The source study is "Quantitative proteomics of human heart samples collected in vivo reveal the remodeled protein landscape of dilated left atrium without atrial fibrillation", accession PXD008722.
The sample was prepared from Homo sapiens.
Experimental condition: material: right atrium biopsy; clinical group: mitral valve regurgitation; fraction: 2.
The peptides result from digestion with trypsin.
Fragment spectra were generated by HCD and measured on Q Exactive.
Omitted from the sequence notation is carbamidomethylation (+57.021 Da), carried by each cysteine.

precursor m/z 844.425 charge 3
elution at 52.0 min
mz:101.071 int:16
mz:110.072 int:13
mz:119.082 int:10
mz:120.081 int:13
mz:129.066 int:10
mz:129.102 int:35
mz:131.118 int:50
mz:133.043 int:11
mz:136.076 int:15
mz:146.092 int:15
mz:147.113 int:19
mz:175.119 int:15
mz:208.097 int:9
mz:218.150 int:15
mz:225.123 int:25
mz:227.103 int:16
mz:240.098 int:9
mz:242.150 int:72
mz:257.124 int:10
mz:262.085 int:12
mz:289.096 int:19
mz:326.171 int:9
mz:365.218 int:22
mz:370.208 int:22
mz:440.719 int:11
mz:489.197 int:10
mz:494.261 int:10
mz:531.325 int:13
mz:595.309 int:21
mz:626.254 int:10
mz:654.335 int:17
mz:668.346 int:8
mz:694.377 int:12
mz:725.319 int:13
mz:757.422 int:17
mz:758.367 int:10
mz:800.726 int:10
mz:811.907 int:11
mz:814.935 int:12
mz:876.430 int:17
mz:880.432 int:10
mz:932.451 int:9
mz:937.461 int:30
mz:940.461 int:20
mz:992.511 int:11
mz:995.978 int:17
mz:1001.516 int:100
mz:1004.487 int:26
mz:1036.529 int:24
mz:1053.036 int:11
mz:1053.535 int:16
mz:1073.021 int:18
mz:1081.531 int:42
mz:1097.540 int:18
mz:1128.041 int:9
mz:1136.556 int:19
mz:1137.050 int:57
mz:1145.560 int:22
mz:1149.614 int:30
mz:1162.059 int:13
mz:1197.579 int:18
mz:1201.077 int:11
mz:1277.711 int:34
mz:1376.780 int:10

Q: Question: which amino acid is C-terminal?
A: K, lysine.

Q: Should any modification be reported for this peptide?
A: None to report.

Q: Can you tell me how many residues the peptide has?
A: Number of residues: 21.

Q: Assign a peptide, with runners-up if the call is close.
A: LQQCPFEDHVKLVNEVTEFAK
Probability: 99%
Close rivals: none

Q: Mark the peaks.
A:
147.113 → y1
218.150 → y2
365.218 → y3
494.261 → y4
595.309 → y5
694.377 → y6
937.461 → y8
1036.529 → y9
1149.614 → y10
1277.711 → y11
1376.780 → y12
757.422 → y13²⁺
814.935 → y14²⁺
1001.516 → y17²⁺
1081.531 → y18²⁺
1145.560 → y19²⁺
242.150 → b2
370.208 → b3
129.102 → y1-H2O
992.511 → y17-H2O²⁺
1073.021 → y18-NH3²⁺
1136.556 → y19-H2O²⁺
1137.050 → y19-NH3²⁺
1201.077 → y20-NH3²⁺
225.123 → b2-NH3
257.124 → internal-QQ
289.096 → internal-QC
489.197 → internal-PFED
626.254 → internal-PFEDH
101.071 → immonium Q
110.072 → immonium H
120.081 → immonium F
133.043 → immonium C(cam)

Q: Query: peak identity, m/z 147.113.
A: The peak at m/z 147.113 is assigned to y1, which represents the last residue (K), charge 1+.